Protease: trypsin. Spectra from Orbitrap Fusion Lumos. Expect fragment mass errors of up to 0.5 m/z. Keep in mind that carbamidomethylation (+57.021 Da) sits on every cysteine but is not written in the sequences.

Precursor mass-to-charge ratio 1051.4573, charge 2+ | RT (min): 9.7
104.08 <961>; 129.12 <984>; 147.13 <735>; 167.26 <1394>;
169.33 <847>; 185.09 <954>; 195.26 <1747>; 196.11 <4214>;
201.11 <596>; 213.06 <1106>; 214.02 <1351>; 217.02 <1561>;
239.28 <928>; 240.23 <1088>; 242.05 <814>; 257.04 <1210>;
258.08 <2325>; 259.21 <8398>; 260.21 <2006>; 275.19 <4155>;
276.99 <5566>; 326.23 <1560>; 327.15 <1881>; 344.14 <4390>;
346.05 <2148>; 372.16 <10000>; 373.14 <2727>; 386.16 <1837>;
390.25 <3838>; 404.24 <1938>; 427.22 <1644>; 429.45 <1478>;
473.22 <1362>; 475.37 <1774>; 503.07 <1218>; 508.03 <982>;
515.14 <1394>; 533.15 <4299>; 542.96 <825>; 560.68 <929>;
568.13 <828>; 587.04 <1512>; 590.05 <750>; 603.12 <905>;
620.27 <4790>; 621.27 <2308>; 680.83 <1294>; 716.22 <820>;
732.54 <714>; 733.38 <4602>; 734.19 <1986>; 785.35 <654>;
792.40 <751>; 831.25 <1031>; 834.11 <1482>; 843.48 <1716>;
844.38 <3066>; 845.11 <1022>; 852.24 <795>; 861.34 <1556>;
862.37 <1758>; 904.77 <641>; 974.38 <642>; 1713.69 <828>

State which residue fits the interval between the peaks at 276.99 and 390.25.
The observed gap, 113.26, agrees with the residue mass of leucine or isoleucine (L/I), 113.08.

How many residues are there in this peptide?
18 residues long.

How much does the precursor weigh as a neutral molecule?
2100.900 Da, the result of (m/z minus 1.00728) times 2.

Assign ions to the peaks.
104.08 = immonium M | 129.12 = y1-H2O | 147.13 = y1 | 258.08 = y2-NH3 | 259.21 = b2-H2O | 275.19 = y2 | 276.99 = b2 | 372.16 = b3-H2O | 373.14 = b3-H2O 13C | 386.16 = y3-H2O | 390.25 = b3 | 404.24 = y3 | 503.07 = b4-H2O | 533.15 = y4 | 620.27 = y5 | 621.27 = y5 13C | 733.38 = y6 | 734.19 = y6 13C | 843.48 = y7-H2O | 844.38 = y7-NH3 | 861.34 = y7 | 974.38 = y8

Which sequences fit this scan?
1) EM[Oxidation]LMCDTSGSIQLSEEQK: 99%

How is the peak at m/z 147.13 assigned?
What appears at m/z 147.13 is y1, namely the last residue (K), charge 1+.

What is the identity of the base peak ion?
You are looking at b3-H2O at m/z 372.16, which corresponds to the first 3 residues (EML), charge 1+ after loss of water.